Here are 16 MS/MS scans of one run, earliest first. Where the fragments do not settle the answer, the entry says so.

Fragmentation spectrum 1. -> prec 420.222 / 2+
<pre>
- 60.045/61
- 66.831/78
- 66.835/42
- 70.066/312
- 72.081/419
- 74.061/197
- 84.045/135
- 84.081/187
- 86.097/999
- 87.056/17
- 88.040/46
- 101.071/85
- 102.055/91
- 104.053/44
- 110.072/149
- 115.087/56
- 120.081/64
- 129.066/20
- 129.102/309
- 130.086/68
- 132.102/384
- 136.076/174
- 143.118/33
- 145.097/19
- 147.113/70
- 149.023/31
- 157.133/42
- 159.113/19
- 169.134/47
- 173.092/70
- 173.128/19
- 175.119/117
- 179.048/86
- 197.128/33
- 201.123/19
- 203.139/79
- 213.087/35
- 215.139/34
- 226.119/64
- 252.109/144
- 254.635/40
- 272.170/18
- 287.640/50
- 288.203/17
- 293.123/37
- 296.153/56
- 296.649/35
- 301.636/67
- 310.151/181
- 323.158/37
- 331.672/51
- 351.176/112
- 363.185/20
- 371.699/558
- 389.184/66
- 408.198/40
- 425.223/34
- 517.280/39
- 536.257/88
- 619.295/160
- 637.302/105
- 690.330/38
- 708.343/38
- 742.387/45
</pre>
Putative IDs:
* NHVGQTAL	98%
Molecular formula: C35H58N12O12 | Matched intensity: 51% | Protein: Ankyrin repeat protein 1 (GL50803_0017585, A8B4Q4) | Protein's organism: Giardia intestinalis | Neutral mass: 838.429 Da | Stretches of unproven order: N1-H2
Fragment annotation:
mz,ion
132.102,y1
203.139,y2
252.109,b2
351.176,b3
408.198,b4
536.257,b5
637.302,b6
708.343,b7
619.295,b6-H2O
310.151,b6-H2O++
690.330,b7-H2O
87.056,a1
145.097,int. TA-CO
173.092,int. TA
72.081,Imm-V
74.061,Imm-T
84.045,Imm-Q-NH3
86.097,Imm-L/I
101.071,Imm-Q
110.072,Imm-H

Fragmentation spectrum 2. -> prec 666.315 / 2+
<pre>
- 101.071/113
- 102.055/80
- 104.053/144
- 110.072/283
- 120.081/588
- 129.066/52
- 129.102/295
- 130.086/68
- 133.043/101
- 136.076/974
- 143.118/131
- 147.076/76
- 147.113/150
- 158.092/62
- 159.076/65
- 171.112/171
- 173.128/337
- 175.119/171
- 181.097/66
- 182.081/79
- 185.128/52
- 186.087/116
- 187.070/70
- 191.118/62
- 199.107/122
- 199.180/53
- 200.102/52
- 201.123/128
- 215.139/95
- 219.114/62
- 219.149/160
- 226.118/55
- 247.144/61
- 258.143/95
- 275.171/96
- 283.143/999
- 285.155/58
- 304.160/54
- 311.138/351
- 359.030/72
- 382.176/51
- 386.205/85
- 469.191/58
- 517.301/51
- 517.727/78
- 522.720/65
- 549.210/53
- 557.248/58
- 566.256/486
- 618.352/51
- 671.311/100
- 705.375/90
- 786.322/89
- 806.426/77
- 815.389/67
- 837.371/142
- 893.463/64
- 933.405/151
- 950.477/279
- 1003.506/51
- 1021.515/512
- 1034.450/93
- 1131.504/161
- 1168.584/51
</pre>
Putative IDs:
* SLPTFDTHEER	99%
Molecular formula: C57H86N16O21 | Matched intensity: 29% | Protein: Kinase, NEK (GL50803_0016824, A8BFX3) | Protein's organism: Giardia intestinalis | Neutral mass: 1330.615 Da | Stretches of unproven order: S1-L2, F5-D6, T7-E9
Fragment annotation:
mz,ion
175.119,y1
304.160,y2
671.311,y5
933.405,y7
1034.450,y8
517.727,y8++
1131.504,y9
566.256,y9++
201.123,b2
158.092,y1-NH3
557.248,y9-H2O++
173.128,a2
102.055,Imm-E
110.072,Imm-H
120.081,Imm-F

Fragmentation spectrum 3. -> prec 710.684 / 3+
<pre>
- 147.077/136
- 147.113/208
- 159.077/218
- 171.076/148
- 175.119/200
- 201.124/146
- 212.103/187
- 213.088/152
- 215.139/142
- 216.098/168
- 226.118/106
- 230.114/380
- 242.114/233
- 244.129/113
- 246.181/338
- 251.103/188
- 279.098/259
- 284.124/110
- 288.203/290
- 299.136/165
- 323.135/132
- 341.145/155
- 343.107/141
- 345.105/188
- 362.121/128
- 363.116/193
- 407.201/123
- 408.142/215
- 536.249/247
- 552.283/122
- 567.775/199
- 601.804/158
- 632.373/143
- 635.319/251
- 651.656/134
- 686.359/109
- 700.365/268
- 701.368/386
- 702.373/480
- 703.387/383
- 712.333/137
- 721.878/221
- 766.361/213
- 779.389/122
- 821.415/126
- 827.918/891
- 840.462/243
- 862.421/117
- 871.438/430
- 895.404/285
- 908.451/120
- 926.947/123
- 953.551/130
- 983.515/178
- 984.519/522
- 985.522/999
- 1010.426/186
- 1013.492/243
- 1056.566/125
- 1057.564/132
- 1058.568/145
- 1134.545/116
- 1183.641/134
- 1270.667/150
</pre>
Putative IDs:
* ASTQSPDATSTELHAASVEVK picked at isotope +1	99%
Molecular formula: C88H145N25O36 | Matched intensity: 31% | Protein: Hexose transporter (GL50803_0011540, A8B299) | Protein's organism: Giardia intestinalis | Neutral mass: 2129.030 Da (M+1 peak) | Stretches of unproven order: A1-S2, T3-Q4, T11-E12, H14-E19
Fragment annotation:
mz,ion
147.113,y1
246.181,y2
840.462,y8
953.551,y9
1183.641,y11
1270.667,y12
686.359,y13++
721.878,y14++
779.389,y15++
827.918,y16++
871.438,y17++
159.077,b2
862.421,y17-H2O++
926.947,y18-NH3++
242.114,b3-H2O
212.103,int. AAS-H2O
230.114,int. AAS
284.124,int. PDA

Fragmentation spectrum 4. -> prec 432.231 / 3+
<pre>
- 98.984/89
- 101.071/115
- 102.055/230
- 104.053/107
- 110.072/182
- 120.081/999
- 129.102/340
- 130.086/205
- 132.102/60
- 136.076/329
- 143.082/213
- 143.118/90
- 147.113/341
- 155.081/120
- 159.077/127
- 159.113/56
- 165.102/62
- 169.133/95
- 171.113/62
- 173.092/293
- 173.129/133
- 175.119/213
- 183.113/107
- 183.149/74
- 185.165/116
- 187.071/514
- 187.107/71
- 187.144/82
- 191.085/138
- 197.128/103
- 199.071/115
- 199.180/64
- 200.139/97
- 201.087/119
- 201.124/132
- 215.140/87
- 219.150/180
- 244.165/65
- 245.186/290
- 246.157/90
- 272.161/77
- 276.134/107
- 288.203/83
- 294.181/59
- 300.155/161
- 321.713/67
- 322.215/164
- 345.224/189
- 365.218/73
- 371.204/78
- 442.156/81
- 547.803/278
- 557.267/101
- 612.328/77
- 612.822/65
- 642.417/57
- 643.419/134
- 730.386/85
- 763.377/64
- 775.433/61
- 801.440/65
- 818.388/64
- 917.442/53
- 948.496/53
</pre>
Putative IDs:
* AEYRPIAEAFK	99%
Molecular formula: C60H91N15O17 | Matched intensity: 39% | Neutral mass: 1293.671 Da | Stretches of unproven order: Y3-R4, P5-I6, A7-E8
Fragment annotation:
mz,ion
147.113,y1
294.181,y2
365.218,y3
183.113,y3++
775.433,y7
547.803,y9++
612.328,y10++
201.087,b2
730.386,b6
129.102,y1-H2O
130.086,y1-NH3
173.092,a2
102.055,Imm-E
120.081,Imm-F
136.076,Imm-Y

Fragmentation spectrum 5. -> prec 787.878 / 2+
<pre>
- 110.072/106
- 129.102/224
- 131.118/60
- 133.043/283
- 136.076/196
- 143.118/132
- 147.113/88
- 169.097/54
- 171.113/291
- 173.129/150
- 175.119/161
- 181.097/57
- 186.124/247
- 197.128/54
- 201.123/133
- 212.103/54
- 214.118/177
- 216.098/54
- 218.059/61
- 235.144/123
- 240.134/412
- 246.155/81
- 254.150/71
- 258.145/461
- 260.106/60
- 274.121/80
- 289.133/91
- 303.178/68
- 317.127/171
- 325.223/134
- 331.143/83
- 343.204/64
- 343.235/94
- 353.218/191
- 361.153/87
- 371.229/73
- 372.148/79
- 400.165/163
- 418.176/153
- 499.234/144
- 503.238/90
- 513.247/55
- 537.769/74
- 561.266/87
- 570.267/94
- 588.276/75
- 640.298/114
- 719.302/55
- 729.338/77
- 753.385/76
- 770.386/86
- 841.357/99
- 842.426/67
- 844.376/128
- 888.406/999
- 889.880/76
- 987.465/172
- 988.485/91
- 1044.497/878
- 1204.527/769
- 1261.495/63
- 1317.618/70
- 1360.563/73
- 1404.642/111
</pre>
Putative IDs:
* VASLC[Carbamidomethyl]GVTPEEE[Carbamidomethyl]AR	35%
* VASLC[Carbamidomethyl]GVTPEE[Carbamidomethyl]EAR	35%
* anything else	30%
Neutral mass: 1573.741 Da
Fragment annotation for the leading candidate:
mz,ion
175.119,y1
246.155,y2
561.266,y4
888.406,y7
987.465,y8
1044.497,y9
1204.527,y10
1317.618,y11
1404.642,y12
171.113,b2
258.145,b3
371.229,b4
588.276,b6
729.338,y13-H2O++
240.134,b3-H2O
353.218,b4-H2O
513.247,b5-H2O
570.267,b6-H2O
770.386,b8-H2O
143.118,a2
343.235,a4
173.129,int. SL-CO
201.123,int. SL
218.059,int. C[Carbamidomethyl]G
274.121,int. LC[Carbamidomethyl]
317.127,int. C[Carbamidomethyl]GV
331.143,int. LC[Carbamidomethyl]G
361.153,int. SLC[Carbamidomethyl]
418.176,int. SLC[Carbamidomethyl]G
133.043,Imm-C(cam)

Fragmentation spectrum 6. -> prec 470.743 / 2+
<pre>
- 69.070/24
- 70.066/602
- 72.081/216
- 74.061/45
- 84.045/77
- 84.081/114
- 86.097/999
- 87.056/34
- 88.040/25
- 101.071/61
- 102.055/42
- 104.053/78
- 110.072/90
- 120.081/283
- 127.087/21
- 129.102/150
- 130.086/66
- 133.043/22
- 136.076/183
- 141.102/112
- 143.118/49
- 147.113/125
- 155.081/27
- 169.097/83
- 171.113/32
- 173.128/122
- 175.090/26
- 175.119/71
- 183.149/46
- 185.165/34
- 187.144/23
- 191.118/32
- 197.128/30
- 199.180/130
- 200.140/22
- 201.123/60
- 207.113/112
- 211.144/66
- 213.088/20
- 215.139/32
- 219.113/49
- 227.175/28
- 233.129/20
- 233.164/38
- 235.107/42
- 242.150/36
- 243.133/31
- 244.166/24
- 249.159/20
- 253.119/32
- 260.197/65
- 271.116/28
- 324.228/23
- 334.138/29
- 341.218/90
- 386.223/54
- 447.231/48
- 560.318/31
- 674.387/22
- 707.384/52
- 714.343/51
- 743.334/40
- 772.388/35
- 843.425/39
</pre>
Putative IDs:
* PAFTDYVK	30%
* anything else	70%
Neutral mass: 939.471 Da
Fragment annotation:
mz,ion
147.113,y1
772.388,y6
843.425,y7
169.097,b2
129.102,y1-H2O
130.086,y1-NH3
141.102,a2
70.066,Imm-P
72.081,Imm-V
74.061,Imm-T
84.081,Imm-K-NH3
88.040,Imm-D
120.081,Imm-F
136.076,Imm-Y

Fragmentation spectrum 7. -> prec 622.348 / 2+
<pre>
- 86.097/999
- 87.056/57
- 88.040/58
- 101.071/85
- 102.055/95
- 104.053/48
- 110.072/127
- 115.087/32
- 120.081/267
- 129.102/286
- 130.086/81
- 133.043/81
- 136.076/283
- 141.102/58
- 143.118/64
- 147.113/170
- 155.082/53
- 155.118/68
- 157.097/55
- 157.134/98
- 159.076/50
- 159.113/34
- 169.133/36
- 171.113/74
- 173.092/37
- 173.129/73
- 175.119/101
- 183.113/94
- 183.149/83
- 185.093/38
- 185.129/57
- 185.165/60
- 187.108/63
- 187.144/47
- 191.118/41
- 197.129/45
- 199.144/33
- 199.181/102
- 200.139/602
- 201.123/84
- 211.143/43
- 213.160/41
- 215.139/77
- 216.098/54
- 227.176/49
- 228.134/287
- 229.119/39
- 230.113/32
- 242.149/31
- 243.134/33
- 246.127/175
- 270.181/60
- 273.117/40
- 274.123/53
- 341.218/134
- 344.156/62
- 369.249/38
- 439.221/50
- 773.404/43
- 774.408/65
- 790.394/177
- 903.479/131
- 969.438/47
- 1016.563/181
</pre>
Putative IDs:
* NILITNDDVVK	75%
* anything else	25%
Neutral mass: 1242.681 Da
Fragment annotation:
mz,ion
147.113,y1
790.394,y7
903.479,y8
1016.563,y9
228.134,b2
341.218,b3
129.102,y1-H2O
130.086,y1-NH3
87.056,a1
200.139,a2
187.144,int. IT-CO
197.129,int. IT-H2O
199.144,int. VV
199.181,int. IL-CO
215.139,int. IT
216.098,int. TN
227.176,int. IL
86.097,Imm-L/I
88.040,Imm-D

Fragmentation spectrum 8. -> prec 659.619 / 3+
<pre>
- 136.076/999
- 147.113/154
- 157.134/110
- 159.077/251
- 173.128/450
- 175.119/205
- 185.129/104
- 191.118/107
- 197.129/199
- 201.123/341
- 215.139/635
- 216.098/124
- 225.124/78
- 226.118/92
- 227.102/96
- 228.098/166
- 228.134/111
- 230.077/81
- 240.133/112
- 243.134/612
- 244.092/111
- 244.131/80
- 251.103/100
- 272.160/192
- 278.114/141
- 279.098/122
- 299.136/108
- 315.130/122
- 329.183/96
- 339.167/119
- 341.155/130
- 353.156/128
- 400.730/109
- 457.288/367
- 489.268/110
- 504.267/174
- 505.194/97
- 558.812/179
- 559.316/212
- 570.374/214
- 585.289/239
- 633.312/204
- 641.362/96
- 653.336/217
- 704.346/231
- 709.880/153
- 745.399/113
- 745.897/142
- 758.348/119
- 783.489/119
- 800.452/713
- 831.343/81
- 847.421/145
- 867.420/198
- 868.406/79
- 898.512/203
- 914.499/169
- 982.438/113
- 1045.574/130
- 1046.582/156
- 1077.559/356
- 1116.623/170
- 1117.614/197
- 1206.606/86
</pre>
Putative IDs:
* SASAGSSGPEYDYAEKDEL picked at isotope +1	90%
Molecular formula: C83H122N20O36 | Matched intensity: 28% | Protein: Bip (GL50803_0017121, A0A644F4P9) | Protein's organism: Giardia intestinalis | Neutral mass: 1975.835 Da (M+1 peak) | Stretches of unproven order: S1-A2, S3-E10, K16-L19
Fragment annotation:
mz,ion
504.267,y4
633.312,y5
704.346,y6
867.420,y7
982.438,y8
159.077,b2
831.343,b10
243.134,y2-H2O
228.098,b3-H2O
299.136,b4-H2O
216.098,int. SAG
329.183,int. AEK
505.194,int. PEYD
136.076,Imm-Y

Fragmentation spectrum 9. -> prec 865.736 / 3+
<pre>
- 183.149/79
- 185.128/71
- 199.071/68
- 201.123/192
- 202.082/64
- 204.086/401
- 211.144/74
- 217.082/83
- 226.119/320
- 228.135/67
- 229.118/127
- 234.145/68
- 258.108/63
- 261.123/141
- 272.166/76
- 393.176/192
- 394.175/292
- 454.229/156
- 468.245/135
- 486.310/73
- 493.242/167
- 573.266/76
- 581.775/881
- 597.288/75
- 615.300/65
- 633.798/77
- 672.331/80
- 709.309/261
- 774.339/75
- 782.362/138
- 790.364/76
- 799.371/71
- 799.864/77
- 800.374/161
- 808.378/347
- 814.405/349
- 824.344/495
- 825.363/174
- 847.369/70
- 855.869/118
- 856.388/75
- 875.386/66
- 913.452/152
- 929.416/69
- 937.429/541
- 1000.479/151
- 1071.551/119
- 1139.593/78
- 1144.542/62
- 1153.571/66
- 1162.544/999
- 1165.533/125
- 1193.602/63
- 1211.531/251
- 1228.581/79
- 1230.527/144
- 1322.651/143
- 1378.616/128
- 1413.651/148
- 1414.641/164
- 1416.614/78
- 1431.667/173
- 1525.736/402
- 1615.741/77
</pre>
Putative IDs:
* EDKLEGQLNSTSEPQLDSEVC[Carbamidomethyl]SK picked at isotope +2	99%
Molecular formula: C105H173N29O45S | Matched intensity: 57% | Protein: Uncharacterized protein (GL50803_0094542, A8BP01) | Protein's organism: Giardia intestinalis | Neutral mass: 2594.186 Da (M+2 peak) | Stretches of unproven order: E1-E5, N9-T11, S12-E13, P14-Q15, S18-E19, S22-K23
Fragment annotation:
mz,ion
234.145,y2
394.175,y3
493.242,y4
709.309,y6
824.344,y7
937.429,y8
1162.544,y10
581.775,y10++
1378.616,y12
615.300,b5
672.331,b6
800.374,b7
913.452,b8
1431.667,b13
1144.542,y10-H2O
573.266,y10-NH3++
468.245,b4-H2O
597.288,b5-H2O
782.362,b7-H2O
1413.651,b13-H2O
1414.641,b13-NH3
217.082,a2
201.123,int. LD-CO
202.082,int. NS
226.119,int. PQ
228.135,int. LN
229.118,int. LD
454.229,int. PQLD

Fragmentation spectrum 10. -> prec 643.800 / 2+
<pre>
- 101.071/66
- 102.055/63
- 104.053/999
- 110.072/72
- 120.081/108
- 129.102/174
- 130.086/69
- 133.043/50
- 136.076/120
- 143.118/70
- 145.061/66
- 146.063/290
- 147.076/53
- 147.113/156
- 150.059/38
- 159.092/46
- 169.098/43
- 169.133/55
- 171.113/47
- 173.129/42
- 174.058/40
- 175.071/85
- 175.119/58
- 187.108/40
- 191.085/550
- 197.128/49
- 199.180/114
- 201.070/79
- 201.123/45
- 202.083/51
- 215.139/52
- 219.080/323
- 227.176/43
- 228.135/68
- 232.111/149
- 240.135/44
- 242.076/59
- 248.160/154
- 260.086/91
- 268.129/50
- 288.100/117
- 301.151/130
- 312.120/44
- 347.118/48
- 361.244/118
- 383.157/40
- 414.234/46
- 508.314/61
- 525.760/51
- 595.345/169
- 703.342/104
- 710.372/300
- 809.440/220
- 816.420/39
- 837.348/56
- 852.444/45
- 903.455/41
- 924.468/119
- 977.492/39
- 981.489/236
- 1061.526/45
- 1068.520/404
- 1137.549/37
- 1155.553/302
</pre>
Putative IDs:
* MSSGDVDSFLTK	99%
Molecular formula: C54H87N13O21S | Matched intensity: 69% | Protein: Ribosomal protein S12 (GL50803_0033862, A8BUG8) | Protein's organism: Giardia intestinalis | Neutral mass: 1285.585 Da | Stretches of unproven order: none
Fragment annotation:
mz,ion
147.113,y1
248.160,y2
361.244,y3
508.314,y4
595.345,y5
710.372,y6
809.440,y7
924.468,y8
981.489,y9
1068.520,y10
1155.553,y11
219.080,b2
129.102,y1-H2O
130.086,y1-NH3
525.760,y10-H2O++
1137.549,y11-H2O
201.070,b2-H2O
288.100,b3-H2O
191.085,a2
145.061,int. SG
147.076,int. SS-CO
175.071,int. SS
197.128,int. LT-H2O
215.139,int. LT
242.076,int. SGD-H2O
260.086,int. SGD
347.118,int. SSGD
104.053,Imm-M
120.081,Imm-F

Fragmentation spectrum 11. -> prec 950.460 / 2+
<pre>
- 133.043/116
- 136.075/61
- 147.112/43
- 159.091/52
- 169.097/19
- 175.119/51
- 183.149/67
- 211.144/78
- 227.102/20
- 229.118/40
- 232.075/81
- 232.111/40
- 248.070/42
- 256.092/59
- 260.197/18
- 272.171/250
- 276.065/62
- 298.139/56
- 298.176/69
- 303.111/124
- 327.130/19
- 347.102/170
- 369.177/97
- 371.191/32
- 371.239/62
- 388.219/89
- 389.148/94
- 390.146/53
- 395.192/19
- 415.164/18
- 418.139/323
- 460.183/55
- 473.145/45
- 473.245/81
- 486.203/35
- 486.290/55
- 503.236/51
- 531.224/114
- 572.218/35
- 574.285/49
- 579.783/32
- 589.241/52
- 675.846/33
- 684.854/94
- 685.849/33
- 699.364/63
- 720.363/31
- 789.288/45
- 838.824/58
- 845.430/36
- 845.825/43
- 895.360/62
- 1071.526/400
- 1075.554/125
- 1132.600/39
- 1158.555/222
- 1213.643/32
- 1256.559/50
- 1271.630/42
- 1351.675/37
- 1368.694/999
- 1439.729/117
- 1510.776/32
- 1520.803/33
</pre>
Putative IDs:
* IDC[Carbamidomethyl]AAPLSPENSC[Carbamidomethyl]IVPR picked at isotope +1	99%
Molecular formula: C79H131N23O27S2 | Matched intensity: 70% | Protein: Polysaccharide biosynthesis family protein (GL50803_009087, A8B965) | Protein's organism: Giardia intestinalis | Neutral mass: 1898.905 Da (M+1 peak) | Stretches of unproven order: I1-D2, P9-E10, N11-I14
Fragment annotation:
mz,ion
175.119,y1
272.171,y2
371.239,y3
845.430,y7
1071.526,y9
1158.555,y10
579.783,y10++
1271.630,y11
1368.694,y12
684.854,y12++
1439.729,y13
720.363,y13++
1510.776,y14
229.118,b2
389.148,b3
460.183,b4
531.224,b5
1351.675,y12-NH3
675.846,y12-H2O++
169.097,int. AP
183.149,int. PL-CO
211.144,int. PL
227.102,int. PE
232.075,int. C[Carbamidomethyl]A
248.070,int. SC[Carbamidomethyl]
276.065,int. DC[Carbamidomethyl]
298.176,int. PLS
303.111,int. C[Carbamidomethyl]AA
347.102,int. DC[Carbamidomethyl]A
418.139,int. DC[Carbamidomethyl]AA
133.043,Imm-C(cam)

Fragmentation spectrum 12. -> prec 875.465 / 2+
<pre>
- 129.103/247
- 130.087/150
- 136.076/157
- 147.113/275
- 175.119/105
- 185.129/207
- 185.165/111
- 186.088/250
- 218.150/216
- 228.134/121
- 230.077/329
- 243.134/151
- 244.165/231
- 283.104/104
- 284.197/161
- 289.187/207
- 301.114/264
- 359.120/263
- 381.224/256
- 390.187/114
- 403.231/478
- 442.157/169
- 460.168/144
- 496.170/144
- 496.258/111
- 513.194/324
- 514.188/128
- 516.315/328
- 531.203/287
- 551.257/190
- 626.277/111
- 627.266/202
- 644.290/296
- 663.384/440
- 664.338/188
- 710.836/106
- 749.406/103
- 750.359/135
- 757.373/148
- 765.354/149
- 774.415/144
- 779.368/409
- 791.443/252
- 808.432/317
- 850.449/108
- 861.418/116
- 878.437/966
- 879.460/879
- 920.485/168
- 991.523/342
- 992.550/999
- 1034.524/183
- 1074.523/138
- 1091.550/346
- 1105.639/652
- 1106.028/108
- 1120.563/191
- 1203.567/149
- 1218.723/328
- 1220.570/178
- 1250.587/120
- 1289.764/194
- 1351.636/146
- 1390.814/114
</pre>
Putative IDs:
* NDETALIIAAQLDHPK picked at isotope +1	99%
Molecular formula: C76H125N21O26 | Matched intensity: 46% | Protein: Ankyrin repeat protein 1 (GL50803_0017551, A8BPT2) | Protein's organism: Giardia intestinalis | Neutral mass: 1748.915 Da (M+1 peak) | Stretches of unproven order: N1-D2, A10-D13
Fragment annotation:
mz,ion
147.113,y1
244.165,y2
381.224,y3
808.432,y7
879.460,y8
992.550,y9
1105.639,y10
1218.723,y11
1289.764,y12
1390.814,y13
230.077,b2
359.120,b3
460.168,b4
531.203,b5
644.290,b6
757.373,b7
129.103,y1-H2O
130.087,y1-NH3
442.157,b4-H2O
513.194,b5-H2O
626.277,b6-H2O
627.266,b6-NH3
185.129,int. AL

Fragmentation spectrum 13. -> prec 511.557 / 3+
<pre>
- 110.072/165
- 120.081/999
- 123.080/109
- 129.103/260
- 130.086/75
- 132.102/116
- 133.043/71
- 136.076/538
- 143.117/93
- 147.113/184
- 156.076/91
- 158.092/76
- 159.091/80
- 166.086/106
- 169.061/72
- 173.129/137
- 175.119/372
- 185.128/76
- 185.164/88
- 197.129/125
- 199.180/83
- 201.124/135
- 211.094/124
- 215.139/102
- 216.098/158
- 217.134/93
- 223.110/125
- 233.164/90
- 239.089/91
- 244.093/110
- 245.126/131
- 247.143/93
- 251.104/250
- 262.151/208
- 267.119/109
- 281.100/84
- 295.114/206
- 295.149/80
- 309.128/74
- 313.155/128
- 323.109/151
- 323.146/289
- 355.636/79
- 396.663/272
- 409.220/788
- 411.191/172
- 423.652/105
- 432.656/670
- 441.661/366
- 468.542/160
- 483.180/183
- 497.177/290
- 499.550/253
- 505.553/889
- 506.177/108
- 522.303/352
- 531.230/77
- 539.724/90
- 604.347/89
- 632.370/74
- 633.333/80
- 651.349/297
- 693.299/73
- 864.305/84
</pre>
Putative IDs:
* EGDGILGSDEIFSR plus a calcium ion in place of two protons (+37.947 Da), site not determined	40%
* anything else	60%
Neutral mass: 1531.649 Da
Fragment annotation:
mz,ion
175.119,y1
262.151,y2
409.220,y3
522.303,y4
651.349,y5
531.230,y9++
411.191,y11+++
468.542,y13+++
158.092,y1-NH3
245.126,y2-NH3
633.333,y5-H2O
693.299,y13-H2O++
169.061,b2-H2O
864.305,b9-H2O
505.553,prec-H2O+++
120.081,Imm-F

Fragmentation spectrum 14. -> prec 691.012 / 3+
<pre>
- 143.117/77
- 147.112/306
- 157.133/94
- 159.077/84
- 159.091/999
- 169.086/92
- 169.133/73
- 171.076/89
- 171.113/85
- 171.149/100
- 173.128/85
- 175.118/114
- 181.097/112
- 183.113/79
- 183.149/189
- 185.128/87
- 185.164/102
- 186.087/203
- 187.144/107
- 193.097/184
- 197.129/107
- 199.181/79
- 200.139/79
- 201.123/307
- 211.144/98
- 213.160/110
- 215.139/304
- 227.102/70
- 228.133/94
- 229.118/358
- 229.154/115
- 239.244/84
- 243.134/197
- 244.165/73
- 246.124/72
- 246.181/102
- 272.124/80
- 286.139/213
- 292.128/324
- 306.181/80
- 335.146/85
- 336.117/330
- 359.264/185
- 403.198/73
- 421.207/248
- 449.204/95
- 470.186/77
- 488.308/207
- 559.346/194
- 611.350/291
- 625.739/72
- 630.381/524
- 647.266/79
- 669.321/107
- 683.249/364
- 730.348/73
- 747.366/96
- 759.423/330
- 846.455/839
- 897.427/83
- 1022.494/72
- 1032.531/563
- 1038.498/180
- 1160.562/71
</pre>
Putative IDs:
* LDGYLGQYQWSEAAELVK picked at isotope +1	99%
Molecular formula: C95H140N22O30 | Matched intensity: 65% | Protein: Clathrin heavy chain (GL50803_00102108, A8B515) | Protein's organism: Giardia intestinalis | Neutral mass: 2070.014 Da (M+1 peak) | Stretches of unproven order: L1-D2, L5-Q7, Y8-Q9
Fragment annotation:
mz,ion
147.112,y1
246.181,y2
359.264,y3
488.308,y4
559.346,y5
630.381,y6
759.423,y7
846.455,y8
1032.531,y9
229.118,b2
286.139,b3
449.204,b4
747.366,b7
229.154,y2-NH3
201.123,a2
421.207,a4
143.117,int. LG-CO
171.113,int. LG
185.164,int. LV-CO
186.087,int. GQ
213.160,int. LV
215.139,int. EL-CO
243.134,int. EL
272.124,int. EAA
292.128,int. QY
336.117,int. DGY
159.091,Imm-W

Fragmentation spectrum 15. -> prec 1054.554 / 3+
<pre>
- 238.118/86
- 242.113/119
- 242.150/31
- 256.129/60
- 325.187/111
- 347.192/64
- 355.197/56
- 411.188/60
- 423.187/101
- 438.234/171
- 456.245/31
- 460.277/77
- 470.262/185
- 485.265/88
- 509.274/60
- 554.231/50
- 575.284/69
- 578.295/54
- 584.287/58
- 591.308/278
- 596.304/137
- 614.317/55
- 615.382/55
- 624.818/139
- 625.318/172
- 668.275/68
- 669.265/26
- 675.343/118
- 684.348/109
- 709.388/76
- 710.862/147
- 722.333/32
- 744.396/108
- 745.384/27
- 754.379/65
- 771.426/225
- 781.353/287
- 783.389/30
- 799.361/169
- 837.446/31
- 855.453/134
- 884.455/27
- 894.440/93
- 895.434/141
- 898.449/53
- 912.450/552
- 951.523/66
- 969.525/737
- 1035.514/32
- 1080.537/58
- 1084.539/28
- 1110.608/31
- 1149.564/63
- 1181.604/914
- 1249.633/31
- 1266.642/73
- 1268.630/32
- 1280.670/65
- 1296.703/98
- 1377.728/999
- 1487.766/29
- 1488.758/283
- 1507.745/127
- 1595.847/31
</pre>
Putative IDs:
* EPVDMNILPASVTASIQP[Oxidation]VPDPTPDVIAEK picked at isotope +2	50%
* EPVDMNILP[Oxidation]ASVTASIQPVPDPTPDVIAEK picked at isotope +2	40%
Protein: Kinase, NEK (GL50803_0011390, A8BH18) | Protein's organism: Giardia intestinalis | Neutral mass: 3160.640 Da (M+2 peak)
Fragment annotation for the leading candidate:
mz,ion
347.192,y3
460.277,y4
771.426,y7
969.525,y9
485.265,y9++
1084.539,y10
1181.604,y11
591.308,y11++
1280.670,y12
799.361,b7
912.450,b8
1080.537,b10
1266.642,b12
855.453,y8-NH3
951.523,y9-H2O
423.187,b4-H2O
554.231,b5-H2O
668.275,b6-H2O
781.353,b7-H2O
894.440,b8-H2O
895.434,b8-NH3
1149.564,b11-H2O
1507.745,b15-H2O
884.455,a8
238.118,int. PAS-H2O
242.113,int. QP[Oxidation]
242.150,int. IQ
256.129,int. PAS
355.197,int. IQP[Oxidation]
411.188,int. PDPT
438.234,int. QP[Oxidation]VP
456.245,int. PASVT
625.318,int. PDVIAE

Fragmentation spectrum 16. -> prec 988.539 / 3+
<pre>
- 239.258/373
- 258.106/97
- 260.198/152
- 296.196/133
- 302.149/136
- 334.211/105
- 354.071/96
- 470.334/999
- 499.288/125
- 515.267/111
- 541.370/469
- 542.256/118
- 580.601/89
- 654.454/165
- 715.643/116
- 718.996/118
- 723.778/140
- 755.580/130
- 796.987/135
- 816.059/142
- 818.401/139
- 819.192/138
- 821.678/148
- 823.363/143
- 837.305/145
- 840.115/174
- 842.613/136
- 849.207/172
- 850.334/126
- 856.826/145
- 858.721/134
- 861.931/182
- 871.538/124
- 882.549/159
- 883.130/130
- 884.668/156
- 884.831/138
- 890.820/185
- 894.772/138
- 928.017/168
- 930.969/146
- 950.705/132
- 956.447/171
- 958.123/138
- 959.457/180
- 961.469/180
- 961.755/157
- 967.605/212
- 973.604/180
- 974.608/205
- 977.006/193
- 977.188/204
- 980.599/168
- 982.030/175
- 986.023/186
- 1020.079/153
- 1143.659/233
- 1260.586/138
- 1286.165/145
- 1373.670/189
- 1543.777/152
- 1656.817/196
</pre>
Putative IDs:
* ISLLSSDADKDDLIGIYFNEVLAPILK picked at isotope +1	90%
Molecular formula: C136H220N30O43 | Matched intensity: 26% | Protein: Importin-like protein (GL50803_0093278, A8BGY2) | Protein's organism: Giardia intestinalis | Neutral mass: 2962.595 Da (M+1 peak) | Stretches of unproven order: I1-D12, I14-G15, I16-Y17, F18-N19, E20-V21, P24-I25, L26-K27
Fragment annotation:
mz,ion
260.198,y2
470.334,y4
541.370,y5
654.454,y6
882.549,y8
1143.659,y10
1260.586,b12
1373.670,b13
1543.777,b15
296.196,b3-H2O

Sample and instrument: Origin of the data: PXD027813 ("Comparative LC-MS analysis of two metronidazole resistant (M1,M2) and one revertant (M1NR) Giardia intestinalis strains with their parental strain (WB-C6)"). This one is from Giardia lamblia ATCC 50803. Proteomic comparison of two UV-mutagenesis-derived, in vitro selected metronidazole-resistant Giardia intestinalis lines (M1, M2) and a spontaneous sensitive revertant (M1NR) with their parental line WB-C6, to find changes underlying metronidazole resistance. Four replicates per line were grown without metronidazole; M1 was also grown with 20 µM metronidazole. Recorded for this sample: material: trophozoite cells; medium: TYI-S-33; strain: WB-C6; genotype: parental, metronidazole sensitive. The digesting enzyme was trypsin. Instrument: Q Exactive Plus, HCD.